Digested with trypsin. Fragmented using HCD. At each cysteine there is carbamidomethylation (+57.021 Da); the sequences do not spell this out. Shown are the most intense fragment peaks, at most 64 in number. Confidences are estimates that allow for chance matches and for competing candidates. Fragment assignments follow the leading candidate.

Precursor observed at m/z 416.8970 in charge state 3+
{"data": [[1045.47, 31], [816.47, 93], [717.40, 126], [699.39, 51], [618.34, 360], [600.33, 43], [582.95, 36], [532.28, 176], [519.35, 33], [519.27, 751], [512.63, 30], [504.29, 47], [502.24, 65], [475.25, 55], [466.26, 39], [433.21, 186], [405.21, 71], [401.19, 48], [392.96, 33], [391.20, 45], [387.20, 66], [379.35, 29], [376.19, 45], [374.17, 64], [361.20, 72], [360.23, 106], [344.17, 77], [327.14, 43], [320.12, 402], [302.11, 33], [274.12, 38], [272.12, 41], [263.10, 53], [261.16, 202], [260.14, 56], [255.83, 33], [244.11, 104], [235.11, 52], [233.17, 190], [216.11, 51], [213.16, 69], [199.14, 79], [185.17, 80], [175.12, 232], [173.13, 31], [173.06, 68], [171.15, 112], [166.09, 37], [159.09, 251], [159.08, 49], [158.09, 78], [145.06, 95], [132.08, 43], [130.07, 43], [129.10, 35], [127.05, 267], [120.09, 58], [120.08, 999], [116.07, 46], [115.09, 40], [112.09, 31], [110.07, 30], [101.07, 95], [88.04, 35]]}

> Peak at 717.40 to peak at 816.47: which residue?
Difference 99.07, in line with valine (V) (residue mass 99.07).

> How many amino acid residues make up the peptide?
Residues: 11.

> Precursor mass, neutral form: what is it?
It is 1247.669 Da, since (m/z − 1.00728) × 3 gives that value.

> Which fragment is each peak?
175.12: y1 +R; 361.20: y2 +W; 519.27: y4 +TG; 260.14: y4 2+; 618.34: y5 +V; 717.40: y6 +V; 816.47: y7 +V; 173.06: b2 +GD; 320.12: b3 +F; 433.21: b4 +L; 532.28: b5 +V; 158.09: y1-NH3; 344.17: y2-NH3; 401.19: y3-NH3; 502.24: y4-NH3; 600.33: y5-H2O; 699.39: y6-H2O; 302.11: b3-H2O; 145.06: a2; 405.21: a4; 504.29: a5; 159.08: int(TG); 171.15: int(VV-CO); 185.17: int(LV-CO); 199.14: int(VV); 213.16: int(LV); 216.11: int(GW-CO); 233.17: int(FL-CO); 235.11: int(DF-CO); 244.11: int(GW); 261.16: int(FL); 263.10: int(DF); 360.23: int(FLV); 376.19: int(DFL); 88.04: immonium D; 112.09: immonium R-NH3; 120.08: immonium F; 159.09: immonium W

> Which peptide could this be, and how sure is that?
GDFLVVVTGWR (secure, 99%)

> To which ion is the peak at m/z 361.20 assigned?
m/z 361.20 is identified as y2, representing the last 2 residues (WR), charge 1+.

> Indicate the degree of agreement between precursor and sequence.
With a calculated m/z of 416.8960, the error comes to +2.3 ppm.